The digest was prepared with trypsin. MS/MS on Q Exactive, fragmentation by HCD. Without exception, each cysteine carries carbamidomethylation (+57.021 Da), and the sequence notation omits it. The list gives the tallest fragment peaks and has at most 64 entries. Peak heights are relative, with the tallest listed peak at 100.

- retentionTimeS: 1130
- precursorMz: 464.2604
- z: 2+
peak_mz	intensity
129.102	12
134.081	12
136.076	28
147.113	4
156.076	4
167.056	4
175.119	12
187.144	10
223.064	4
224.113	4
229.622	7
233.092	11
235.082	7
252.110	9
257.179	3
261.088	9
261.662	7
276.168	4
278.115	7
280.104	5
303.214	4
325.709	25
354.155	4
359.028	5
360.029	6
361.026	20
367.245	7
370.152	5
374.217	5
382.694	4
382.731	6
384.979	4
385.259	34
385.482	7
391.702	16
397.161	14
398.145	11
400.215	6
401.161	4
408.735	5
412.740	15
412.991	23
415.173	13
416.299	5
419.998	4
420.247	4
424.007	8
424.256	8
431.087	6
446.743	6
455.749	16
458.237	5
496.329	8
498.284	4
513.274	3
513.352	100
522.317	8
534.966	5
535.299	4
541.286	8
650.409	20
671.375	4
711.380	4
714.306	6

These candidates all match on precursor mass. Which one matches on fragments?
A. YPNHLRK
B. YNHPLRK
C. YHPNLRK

Best fit: B
Count of matched b and y ions: 4 for A, 10 for B and 4 for C.

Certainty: 99%
Assigned peaks: 129.102: y1-H2O, 136.076: imm. Y, 147.113: y1, 224.113: NH-CO internal, 252.110: NH internal, 257.179: y4 2+, 261.088: b2-NH3, 278.115: b2, 303.214: y2, 325.709: y5 2+, 367.245: PLR internal, 374.217: y6-NH3 2+, 382.694: b6-NH3 2+, 382.731: y6 2+, 397.161: b3-H2O, 398.145: b3-NH3, 415.173: b3, 416.299: y3, 455.749: parent-NH3 2+, 496.329: y4-NH3, 513.352: y4, 650.409: y5